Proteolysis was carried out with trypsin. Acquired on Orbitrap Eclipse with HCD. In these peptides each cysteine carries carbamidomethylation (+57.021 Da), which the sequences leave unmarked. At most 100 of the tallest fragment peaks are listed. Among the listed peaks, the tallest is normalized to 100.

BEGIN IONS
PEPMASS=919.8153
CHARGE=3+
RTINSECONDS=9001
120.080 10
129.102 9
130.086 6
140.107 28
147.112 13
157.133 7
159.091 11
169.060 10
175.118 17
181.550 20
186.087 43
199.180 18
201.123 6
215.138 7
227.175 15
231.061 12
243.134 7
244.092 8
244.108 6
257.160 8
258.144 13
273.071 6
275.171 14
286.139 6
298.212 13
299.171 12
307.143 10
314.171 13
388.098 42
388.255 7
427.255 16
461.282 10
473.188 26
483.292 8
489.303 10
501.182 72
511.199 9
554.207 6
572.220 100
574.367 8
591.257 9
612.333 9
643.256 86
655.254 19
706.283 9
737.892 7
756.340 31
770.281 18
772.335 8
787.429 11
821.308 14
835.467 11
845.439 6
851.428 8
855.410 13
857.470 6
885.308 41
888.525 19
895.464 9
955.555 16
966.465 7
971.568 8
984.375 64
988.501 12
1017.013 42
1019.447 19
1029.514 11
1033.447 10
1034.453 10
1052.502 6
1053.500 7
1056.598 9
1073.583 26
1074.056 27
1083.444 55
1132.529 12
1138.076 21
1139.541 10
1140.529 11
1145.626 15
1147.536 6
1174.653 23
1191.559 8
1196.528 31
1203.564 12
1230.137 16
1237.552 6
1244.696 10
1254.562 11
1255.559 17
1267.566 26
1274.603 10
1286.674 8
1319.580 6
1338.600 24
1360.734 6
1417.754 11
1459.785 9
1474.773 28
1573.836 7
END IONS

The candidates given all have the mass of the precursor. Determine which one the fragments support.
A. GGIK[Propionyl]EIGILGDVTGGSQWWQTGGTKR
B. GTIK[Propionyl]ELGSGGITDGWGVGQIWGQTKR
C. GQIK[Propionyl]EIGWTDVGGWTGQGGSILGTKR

GQIK[Propionyl]EIGWTDVGGWTGQGGSILGTKR, listed as C.

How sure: 90%
Peak labels:
imm. W	159.091
b2-NH3	169.060
y1	175.118
b2	186.087
internal GSI	258.144
b3	299.171
internal IK[Propionyl]E	427.255
y4	461.282
b4	483.292
y5	574.367
b5	612.333
y15^2+	737.892
y16^2+	787.429
y9	888.525
y18^2+	895.464
y19^2+	988.501
y20^2+	1017.013
y22^2+	1138.076
y12	1174.653
y23^2+	1230.137
y24^2+	1286.674
y13	1360.734
y14	1417.754
y15	1474.773
y16	1573.836